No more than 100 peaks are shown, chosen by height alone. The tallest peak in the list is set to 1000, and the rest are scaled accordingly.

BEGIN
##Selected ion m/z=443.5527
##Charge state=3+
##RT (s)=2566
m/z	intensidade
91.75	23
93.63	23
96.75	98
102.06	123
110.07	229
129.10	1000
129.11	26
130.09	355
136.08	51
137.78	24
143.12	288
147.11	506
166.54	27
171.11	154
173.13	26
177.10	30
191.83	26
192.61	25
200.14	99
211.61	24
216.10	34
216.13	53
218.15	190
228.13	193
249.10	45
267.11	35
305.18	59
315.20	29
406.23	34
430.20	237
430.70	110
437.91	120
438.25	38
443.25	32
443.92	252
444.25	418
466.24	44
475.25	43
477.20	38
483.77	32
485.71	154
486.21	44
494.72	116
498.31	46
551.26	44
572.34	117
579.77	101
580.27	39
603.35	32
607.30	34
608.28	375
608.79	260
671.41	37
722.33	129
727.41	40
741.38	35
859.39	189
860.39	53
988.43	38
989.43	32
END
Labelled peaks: 110.07 -> imm. H; 129.10 -> y1-H2O; 130.09 -> y1-NH3; 143.12 -> a2; 147.11 -> y1; 171.11 -> b2; 200.14 -> a3; 218.15 -> y2; 228.13 -> b3; 267.11 -> internal Q(+0.98)H; 305.18 -> y3; 406.23 -> y4; 430.20 -> y8^2; 430.70 -> y8^2 iso1; 475.25 -> y5-H2O; 485.71 -> y9-H2O^2; 486.21 -> y9-H2O^2 iso1; 494.72 -> y9^2; 551.26 -> y10^2; 579.77 -> y11^2; 580.27 -> y11^2 iso1; 607.30 -> y6; 608.28 -> y12^2; 608.79 -> y12^2 iso1; 722.33 -> y7; 859.39 -> y8; 860.39 -> y8 iso1; 988.43 -> y9; 989.43 -> y9 iso1
Shortlist: {"LGGIQ(+0.98)HDNSTSAK": "secure, 99%"}
Chemical formula: C54H89N17O22
Explained intensity: 72%
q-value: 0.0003
Observed mass: 1327.636 Da

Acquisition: Sample from Trichoplax sp. H2. The enzyme used for digestion was trypsin. Spectra were acquired by HCD fragmentation; the instrument was Q Exactive.